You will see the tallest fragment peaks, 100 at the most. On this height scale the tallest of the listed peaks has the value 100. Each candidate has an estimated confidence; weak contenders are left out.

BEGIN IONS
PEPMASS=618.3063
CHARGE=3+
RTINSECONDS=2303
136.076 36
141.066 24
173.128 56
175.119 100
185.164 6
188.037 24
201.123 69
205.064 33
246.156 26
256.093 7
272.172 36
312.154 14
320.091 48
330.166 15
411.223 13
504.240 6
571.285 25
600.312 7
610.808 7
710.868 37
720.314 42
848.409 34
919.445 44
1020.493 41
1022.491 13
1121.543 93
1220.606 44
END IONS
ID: GM[Oxidation]DITVVTTAKTDEEAR
Probability: 99%
Modifications: oxidation on M2
Molecular formula: C75H129N21O31S
Error: +4.7 ppm
Share of listed intensity explained: 82%
Bond coverage: 12 of 16
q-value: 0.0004
Stretches of unproven order: G1-M2, T5-V6, T12-D13
Ion assignments:
141.07	b2-CH4SO
173.13	internal-TV-CO
175.12	y1
201.12	internal-TV
205.06	b2
246.16	y2
256.09	b3-CH4SO
312.15	internal-DIT-H2O
320.09	b3
330.17	internal-DIT
504.24	y4
610.81	y11 2+
710.87	y13 2+
720.31	y6
848.41	y7
919.45	y8
1020.49	y9
1121.54	y10
1220.61	y11

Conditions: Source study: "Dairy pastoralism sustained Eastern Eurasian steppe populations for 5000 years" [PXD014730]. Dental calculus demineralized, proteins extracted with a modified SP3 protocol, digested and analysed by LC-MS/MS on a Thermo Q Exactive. Proteolysis: trypsin. Note that the instrument was Q Exactive.